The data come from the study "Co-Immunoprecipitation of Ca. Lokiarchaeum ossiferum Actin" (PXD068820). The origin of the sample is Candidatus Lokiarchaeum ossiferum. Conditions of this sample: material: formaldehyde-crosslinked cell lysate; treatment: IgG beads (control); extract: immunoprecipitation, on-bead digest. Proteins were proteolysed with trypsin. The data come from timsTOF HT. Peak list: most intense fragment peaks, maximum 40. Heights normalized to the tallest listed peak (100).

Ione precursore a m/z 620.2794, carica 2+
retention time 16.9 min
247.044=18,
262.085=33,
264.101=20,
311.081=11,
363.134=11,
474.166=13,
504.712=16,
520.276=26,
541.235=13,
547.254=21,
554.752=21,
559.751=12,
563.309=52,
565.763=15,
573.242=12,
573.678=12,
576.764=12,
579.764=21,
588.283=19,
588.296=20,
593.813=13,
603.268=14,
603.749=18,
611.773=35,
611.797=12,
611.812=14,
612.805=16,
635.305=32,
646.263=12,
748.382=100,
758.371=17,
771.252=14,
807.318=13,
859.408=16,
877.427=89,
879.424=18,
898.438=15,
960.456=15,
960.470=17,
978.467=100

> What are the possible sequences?
NM[Oxidation]TELDSANTK
Confidence: 0.99

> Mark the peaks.
520.276 (y_5) | 635.305 (y_6) | 748.382 (y_7) | 877.427 (y_8) | 978.467 (y_9) | 262.085 (b_2) | 363.134 (b_3) | 807.318 (b_7) | 859.408 (y_8-H2O) | 960.470 (y_9-H2O) | 554.752 (y_10-NH3++) | 474.166 (b_4-H2O) | 588.283 (precursor-CH4SO++) | 611.773 (precursor-NH3++)

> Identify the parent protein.
Chromosome partition protein Smc (NEF87_004941, A0ABY6HYP9), residues 47 to 57.

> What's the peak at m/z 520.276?
m/z 520.276 is labelled y_5, which refers to the last 5 residues (SANTK), charge 1+.